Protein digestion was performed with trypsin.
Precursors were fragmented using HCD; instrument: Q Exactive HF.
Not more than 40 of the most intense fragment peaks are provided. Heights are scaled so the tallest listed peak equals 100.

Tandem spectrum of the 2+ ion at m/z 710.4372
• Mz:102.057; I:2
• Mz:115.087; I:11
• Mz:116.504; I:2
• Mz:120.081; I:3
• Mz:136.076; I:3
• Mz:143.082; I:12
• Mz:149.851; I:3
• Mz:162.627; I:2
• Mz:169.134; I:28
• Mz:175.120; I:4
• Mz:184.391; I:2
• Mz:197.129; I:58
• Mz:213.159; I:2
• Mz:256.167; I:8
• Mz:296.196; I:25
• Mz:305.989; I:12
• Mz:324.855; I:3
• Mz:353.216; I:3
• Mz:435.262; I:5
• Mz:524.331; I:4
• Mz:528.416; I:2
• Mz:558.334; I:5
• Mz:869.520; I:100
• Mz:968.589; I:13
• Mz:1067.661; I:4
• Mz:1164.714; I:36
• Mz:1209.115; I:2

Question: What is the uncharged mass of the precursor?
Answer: 1418.860 Da, i.e. (m/z − 1.00728) × 2.

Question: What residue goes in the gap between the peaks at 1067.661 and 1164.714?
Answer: The observed gap, 97.053, agrees with the residue mass of proline (P), 97.053.

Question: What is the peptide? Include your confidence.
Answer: (carb)-VIPVVPTIALAQR [high]

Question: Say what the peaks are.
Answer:
mz,ion
869.52,y8
197.13,PV internal
1164.71,y11
169.13,PV-CO internal
296.20,PVV internal
968.59,y9
143.08,b1
115.09,a1
256.17,b2
435.26,y8++
558.33,y5
1067.66,y10
175.12,y1
353.22,b3